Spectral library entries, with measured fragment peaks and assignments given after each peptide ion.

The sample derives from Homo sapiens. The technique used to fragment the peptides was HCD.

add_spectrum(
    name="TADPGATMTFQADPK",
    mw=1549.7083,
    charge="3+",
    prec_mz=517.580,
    ms2={120.081: (297, "imm. F"), 127.087: 18, 129.103: (157, "y(1)-H2O"), 130.087: (31, "y(1)-NH3"), 136.076: 50, 143.119: 23, 145.098: (259, "a(2)"), 147.113: (87, "y(1)"), 155.082: (96, "b(2)-H2O"), 157.098: 19, 159.113: 43, 160.080: 22, 165.103: 17, 172.109: 20, 173.093: (182, "b(2)"), 175.120: 28, 185.093: (33, "internal DP-CO"), 209.129: 20, 211.109: 21, 213.087: (26, "internal DP"), 221.129: (95, "internal TF-CO"), 226.119: (114, "internal PGA"), 226.155: (130, "y(2)-H2O"), 243.478: 18, 244.167: (1000, "y(2)"), 249.124: (77, "internal TF"), 260.005: 20, 262.140: 25, 270.110: (85, "b(3)-H2O"), 276.135: (40, "internal FQ"), 288.120: (178, "b(3)"), 297.120: 82, 298.102: 22, 309.157: 147, 315.131: (90, "internal QAD"), 327.168: (95, "internal PGAT"), 334.149: 23, 341.147: (37, "internal ADPG"), 353.184: (25, "y(6)^2+"), 377.181: (25, "internal TFQ"), 424.183: (77, "b(5)-H2O"), 430.229: (92, "y(4)"), 442.194: (88, "b(5)"), 458.207: (34, "internal PGATM"), 462.201: (28, "internal FQAD"), 463.201: 30, 495.590: 29, 509.291: 26, 513.235: (94, "b(6)"), 514.231: 33, 558.294: (145, "y(5)"), 563.249: 27, 596.269: (122, "b(7)-H2O"), 599.399: 35, 614.282: (168, "b(7)"), 623.805: 26, 705.361: (199, "y(6)"), 727.309: (26, "b(8)-H2O"), 745.319: (38, "b(8)"), 806.404: (241, "y(7)"), 849.360: 31, 871.872: 23, 937.451: (41, "y(8)"), 1456.259: 29}
)
Confidence in the match: 99%

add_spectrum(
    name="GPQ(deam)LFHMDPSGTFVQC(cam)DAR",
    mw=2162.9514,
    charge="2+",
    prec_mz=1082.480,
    ms2={110.072: (321, "imm. H"), 120.081: (256, "imm. F"), 126.055: 349, 129.103: 215, 138.055: 703, 147.113: 209, 155.081: (92, "b(2)"), 168.066: 259, 175.119: (268, "y(1)"), 186.076: 248, 204.087: 594, 246.157: (493, "y(2)"), 248.160: 79, 284.124: (257, "b(3)"), 369.211: (90, "a(4)"), 384.133: (73, "internal HMD"), 397.209: (93, "b(4)"), 408.193: 77, 481.207: 110, 490.286: 188, 507.267: 92, 521.209: (77, "y(4)"), 594.289: 225, 621.353: 111, 679.378: 72, 681.337: (356, "b(6)"), 796.398: 82, 810.844: (314, "y(14)^2+"), 811.348: (353, "y(14)^2+ M+1"), 812.369: (316, "b(7)"), 832.952: 79, 860.435: 95, 861.449: 78, 884.886: 114, 898.487: 109, 898.986: 339, 899.475: 293, 920.463: 124, 927.399: (617, "b(8)"), 937.457: 86, 958.483: 242, 958.978: 315, 1023.006: 222, 1025.515: 93, 1050.035: 83, 1065.526: 72, 1073.470: (87, "prec-H2O^2+"), 1073.985: (355, "prec-NH3^2+"), 1074.512: 71, 1151.136: 99, 1157.580: 92, 1201.644: 86, 1218.626: 123, 1237.566: (1000, "y(11)"), 1239.552: 304, 1265.613: 184, 1279.071: 77, 1330.703: 88, 1352.579: (343, "y(12)"), 1451.714: 231, 1483.619: (335, "y(13)"), 1484.617: (339, "y(13) M+1"), 1620.662: (88, "y(14)"), 1621.668: 197}
)
Confidence in the match: 99%

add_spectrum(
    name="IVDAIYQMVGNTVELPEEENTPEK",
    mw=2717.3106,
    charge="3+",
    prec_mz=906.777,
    ms2={185.165: (66, "a(2)"), 213.160: (53, "b(2)"), 227.103: (19, "internal PE"), 229.119: (16, "y(4)-NH3^2+"), 300.156: (16, "internal DAI"), 328.187: (36, "b(3)"), 373.209: (105, "y(3)"), 399.225: (131, "b(4)"), 413.241: 34, 474.258: (16, "y(4)"), 484.315: (38, "a(5)"), 501.234: 60, 512.310: (150, "b(5)"), 536.744: (536, "y(9)^2+"), 588.297: (15, "y(5)"), 593.287: (137, "y(10)^2+"), 600.302: 33, 614.317: 16, 644.326: 70, 653.328: 106, 675.374: (45, "b(6)"), 693.860: 99, 700.276: (18, "internal PEEENT"), 702.860: 15, 714.324: 15, 717.348: (37, "y(6)"), 731.340: 48, 758.387: 17, 758.876: 35, 759.383: 35, 767.383: 35, 767.885: 40, 794.357: 16, 803.435: (78, "b(7)"), 821.379: 18, 822.394: 30, 846.384: (43, "y(7)"), 859.402: 31, 934.466: (97, "b(8)"), 953.961: 39, 975.427: (30, "y(8)"), 1005.433: 15, 1006.476: 15, 1022.462: 57, 1022.978: 15, 1023.480: 31, 1033.540: (119, "b(9)"), 1072.481: (1000, "y(9)"), 1090.560: (35, "b(10)"), 1104.527: 36, 1159.610: 17, 1185.568: (122, "y(10)"), 1204.609: (28, "b(11)"), 1222.098: 37, 1260.661: 15, 1261.648: 30, 1287.638: (40, "b(12)-H2O"), 1289.621: 16, 1305.644: (82, "b(12)"), 1314.609: (219, "y(11)"), 1386.726: (15, "b(13)-H2O"), 1387.716: 16, 1413.678: (32, "y(12)"), 1533.763: (57, "b(14)")}
)
Confidence in the match: 99%

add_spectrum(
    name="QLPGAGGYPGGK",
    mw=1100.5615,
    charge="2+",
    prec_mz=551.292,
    ms2={110.072: 24, 115.088: 23, 129.066: (70, "internal GA"), 129.103: (178, "y(1)-H2O"), 136.076: (34, "imm. Y"), 141.352: 25, 143.118: 28, 145.573: 27, 147.114: (32, "y(1)"), 155.082: (73, "internal PG"), 163.440: 25, 169.134: 34, 175.118: 38, 196.146: 276, 197.130: 295, 197.145: 28, 202.750: 26, 204.135: (37, "y(2)"), 214.156: (701, "a(2)"), 224.140: (132, "b(2)-H2O"), 242.150: (181, "b(2)"), 261.407: 29, 343.859: 31, 346.925: 40, 358.210: (458, "y(4)"), 417.526: 32, 430.718: (661, "y(10)^2+"), 466.263: 52, 475.230: 70, 503.227: (194, "internal PGAGGY"), 533.801: 54, 542.288: (54, "prec-H2O^2+"), 542.789: (69, "prec-H2O^2+ M+1"), 635.316: (168, "y(7)"), 706.356: (75, "y(8)"), 763.371: (379, "y(9)"), 842.426: 55, 860.430: (1000, "y(10)"), 931.529: 66}
)
Confidence in the match: 99%